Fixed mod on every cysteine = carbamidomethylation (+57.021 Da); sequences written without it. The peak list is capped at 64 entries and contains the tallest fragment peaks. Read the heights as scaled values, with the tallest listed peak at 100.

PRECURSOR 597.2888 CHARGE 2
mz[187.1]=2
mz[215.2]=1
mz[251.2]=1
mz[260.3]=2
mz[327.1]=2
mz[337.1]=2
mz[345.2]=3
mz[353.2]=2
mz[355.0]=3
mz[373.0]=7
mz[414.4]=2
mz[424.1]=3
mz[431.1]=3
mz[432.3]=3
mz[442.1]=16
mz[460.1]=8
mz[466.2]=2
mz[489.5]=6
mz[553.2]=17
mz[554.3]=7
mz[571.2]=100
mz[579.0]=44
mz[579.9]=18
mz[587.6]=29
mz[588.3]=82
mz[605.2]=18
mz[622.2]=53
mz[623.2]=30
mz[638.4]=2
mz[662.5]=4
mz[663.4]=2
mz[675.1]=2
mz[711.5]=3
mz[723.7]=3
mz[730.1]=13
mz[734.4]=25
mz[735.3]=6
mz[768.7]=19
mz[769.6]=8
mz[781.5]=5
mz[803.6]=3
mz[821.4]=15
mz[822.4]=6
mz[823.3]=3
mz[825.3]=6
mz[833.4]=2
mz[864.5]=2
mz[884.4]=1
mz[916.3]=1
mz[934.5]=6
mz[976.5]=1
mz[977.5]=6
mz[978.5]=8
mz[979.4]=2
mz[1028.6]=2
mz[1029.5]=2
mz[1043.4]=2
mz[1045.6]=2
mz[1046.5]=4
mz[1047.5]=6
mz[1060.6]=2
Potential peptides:
- QSHFAYSTPR, probability 0.95
Chemical formula: C53H76N16O16; Calculated monoisotopic mass: 1192.5625 Da; Error: +0.4 ppm; Explained intensity: 50%; Bond coverage: 4 of 9; Observed mass: 1192.563 Da; Residues whose order the peaks leave open: Q1-S2, H3-A5, T8-R10
Assignments: y3 at 373.0, y4-H2O at 442.1, y4 at 460.1, b5-H2O at 553.2, b5 at 571.2, parent-H2O++ at 588.3, y5-H2O at 605.2, b6 at 734.4, b6 M+1 at 735.3, b7 at 821.4, b7 M+1 at 822.4, y8 at 978.5, y8 M+1 at 979.4, y9-H2O at 1047.5

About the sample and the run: Taxon: Arabidopsis thaliana. Digestion: trypsin. Run on LTQ Orbitrap Velos. MS2 resolution: low (0.5 m/z tolerance).